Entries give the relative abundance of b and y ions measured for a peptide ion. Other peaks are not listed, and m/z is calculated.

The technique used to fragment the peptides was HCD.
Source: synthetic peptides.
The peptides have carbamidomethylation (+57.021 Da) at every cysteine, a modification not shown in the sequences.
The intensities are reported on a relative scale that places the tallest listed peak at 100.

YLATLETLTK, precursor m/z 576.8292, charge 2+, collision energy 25
(147.113;2) <y1>;
(248.160;2) <y2>;
(277.155;44) <b2>;
(348.192;9) <b3>;
(361.245;1) <y3>;
(403.237;1) <y7^2>;
(438.755;1) <y8^2>;
(449.239;3) <b4>;
(462.292;3) <y4>;
(495.298;1) <y9^2>;
(562.324;1) <b5>;
(591.335;8) <y5>;
(691.366;1) <b6>;
(704.419;12) <y6>;
(792.414;1) <b7>;
(805.467;24) <y7>;
(876.504;100) <y8>;
(989.588;8) <y9>

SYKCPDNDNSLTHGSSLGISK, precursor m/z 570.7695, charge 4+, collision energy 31
(147.113;25) <y1>;
(234.145;66) <y2>;
(251.103;38) <b2>;
(347.229;8) <y3>;
(376.158;16) <b6^2>;
(379.198;8) <b3>;
(396.219;4) <y12^3>;
(404.250;29) <y4>;
(433.179;4) <b7^2>;
(434.233;3) <y13^3>;
(443.243;59) <y9^2>;
(490.693;9) <b8^2>;
(493.767;48) <y10^2>;
(517.334;13) <y5>;
(539.228;52) <b4>;
(550.309;26) <y11^2>;
(581.283;13) <y17^3>;
(591.230;3) <b10^2>;
(593.825;57) <y12^2>;
(604.366;7) <y6>;
(634.627;27) <y18^3>;
(636.281;4) <b5>;
(650.846;58) <y13^2>;
(677.325;100) <y19^3>;
(691.398;11) <y7>;
(708.360;51) <y14^2>;
(731.680;17) <y20^3>;
(748.420;59) <y8>;
(751.308;15) <b6>;
(765.381;50) <y15^2>;
(822.895;8) <y16^2>;
(865.351;4) <b7>;
(871.421;52) <y17^2>;
(885.479;27) <y9>;
(951.437;14) <y18^2>;
(980.378;4) <b8>;
(986.527;20) <y10>

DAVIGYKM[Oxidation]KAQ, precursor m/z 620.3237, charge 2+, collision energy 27
(147.076;18) <y1>;
(187.071;32) <b2>;
(218.114;13) <y2>;
(286.140;100) <b3>;
(346.208;7) <y3>;
(399.224;16) <b4>;
(421.215;12) <y7^2>;
(456.245;8) <b5>;
(477.758;59) <y8^2>;
(493.244;8) <y4>;
(511.771;3) <b9^2>;
(527.292;28) <y9^2>;
(547.289;34) <b10^2>;
(562.810;19) <y10^2>;
(619.309;5) <b6>;
(621.339;13) <y5>;
(784.402;11) <y6>;
(841.424;67) <y7>;
(894.439;3) <b8>;
(954.508;31) <y8>;
(1022.534;8) <b9>;
(1053.576;2) <y9>;
(1093.571;9) <b10>

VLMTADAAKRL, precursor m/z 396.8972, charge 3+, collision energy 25
(132.102;18) <y1>;
(213.160;16) <b2>;
(279.690;4) <y5^2>;
(288.203;5) <y2>;
(372.722;12) <y7^2>;
(423.246;29) <y8^2>;
(487.335;4) <y4>;
(488.766;100) <y9^2>;
(545.308;27) <y10^2>;
(558.372;9) <y5>;
(673.399;11) <y6>;
(744.436;21) <y7>;
(845.484;14) <y8>

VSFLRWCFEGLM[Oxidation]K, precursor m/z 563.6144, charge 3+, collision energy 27
(147.113;3) <y1>;
(187.108;22) <b2>;
(294.148;5) <y2>;
(334.176;1) <b3>;
(370.686;1) <y6^2>;
(407.232;1) <y3>;
(447.260;1) <b4>;
(464.254;7) <y4>;
(475.239;1) <b7^2>;
(543.741;1) <y8^2>;
(593.296;5) <y5>;
(603.361;1) <b5>;
(613.295;1) <b9^2>;
(621.792;9) <y9^2>;
(678.334;21) <y10^2>;
(740.365;6) <y6>;
(751.868;80) <y11^2>;
(795.384;100) <y12^2>;
(900.395;1) <y7>;
(949.471;1) <b7>;
(1086.475;1) <y8>

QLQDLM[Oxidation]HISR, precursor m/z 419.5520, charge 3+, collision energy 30
(175.119;30) <y1>;
(242.150;11) <b2>;
(256.651;48) <y4^2>;
(262.151;55) <y2>;
(330.168;33) <y5^2>;
(375.235;76) <y3>;
(386.710;27) <y6^2>;
(444.224;35) <y7^2>;
(485.235;2) <b4>;
(508.253;7) <y8^2>;
(512.294;100) <y4>;
(564.795;3) <y9^2>;
(772.413;6) <y6>;
(887.440;6) <y7>

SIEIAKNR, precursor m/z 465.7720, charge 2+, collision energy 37
(175.119;46) <y1>;
(201.123;43) <b2>;
(244.651;3) <y4^2>;
(289.162;9) <y2>;
(301.193;7) <y5^2>;
(330.166;14) <b3>;
(365.714;3) <y6^2>;
(417.257;20) <y3>;
(488.294;73) <y4>;
(601.378;54) <y5>;
(730.421;100) <y6>

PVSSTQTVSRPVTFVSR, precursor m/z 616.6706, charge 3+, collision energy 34
(175.119;6) <y1>;
(197.128;14) <b2>;
(262.151;1) <y2>;
(284.160;4) <b3>;
(361.219;1) <y3>;
(371.193;1) <b4>;
(403.232;1) <y7^2>;
(472.240;1) <b5>;
(481.283;1) <y8^2>;
(508.288;1) <y4>;
(522.278;1) <b10^2>;
(524.799;1) <y9^2>;
(574.333;2) <y10^2>;
(600.299;1) <b6>;
(609.336;1) <y5>;
(624.857;4) <y11^2>;
(670.862;1) <b13^2>;
(688.886;6) <y12^2>;
(708.404;1) <y6>;
(739.410;7) <y13^2>;
(744.396;1) <b14^2>;
(782.926;14) <y14^2>;
(800.415;1) <b8>;
(805.457;9) <y7>;
(826.442;100) <y15^2>;
(875.976;28) <y16^2>;
(1043.548;1) <b10>

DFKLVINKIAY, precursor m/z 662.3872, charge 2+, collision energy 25
(182.081;19) <y1>;
(253.118;42) <y2>;
(263.103;10) <b2>;
(366.202;6) <y3>;
(391.198;20) <b3>;
(479.790;12) <b8^2>;
(494.297;9) <y4>;
(504.282;55) <b4>;
(531.340;53) <y9^2>;
(536.332;66) <b9^2>;
(571.850;100) <b10^2>;
(603.350;49) <b5>;
(604.874;60) <y10^2>;
(608.340;24) <y5>;
(716.434;24) <b6>;
(721.424;43) <y6>;
(820.493;46) <y7>;
(830.477;6) <b7>;
(933.577;36) <y8>;
(958.572;24) <b8>;
(1061.672;4) <y9>;
(1071.656;23) <b9>;
(1142.693;6) <b10>

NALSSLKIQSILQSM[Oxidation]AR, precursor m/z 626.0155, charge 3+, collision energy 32
(175.119;18) <y1>;
(186.087;100) <b2>;
(246.156;9) <y2>;
(299.171;86) <b3>;
(304.645;3) <y5^2>;
(361.187;6) <y6^2>;
(386.203;9) <b4>;
(393.191;8) <y3>;
(461.245;2) <y8^2>;
(473.235;2) <b5>;
(478.282;2) <b9^2>;
(480.223;52) <y4>;
(521.798;4) <b10^2>;
(586.320;6) <b6>;
(608.282;83) <y5>;
(645.864;26) <y11^2>;
(702.406;13) <y12^2>;
(721.366;80) <y6>;
(745.922;16) <y13^2>;
(789.438;76) <y14^2>;
(827.499;7) <b8>;
(834.450;18) <y7>;
(845.980;55) <y15^2>;
(851.464;2) <b16^2>;
(881.498;6) <y16^2>;
(921.482;42) <y8>;
(955.557;4) <b9>;
(1042.589;13) <b10>;
(1049.541;50) <y9>;
(1155.673;3) <b11>;
(1162.625;33) <y10>;
(1268.757;2) <b12>;
(1290.720;4) <y11>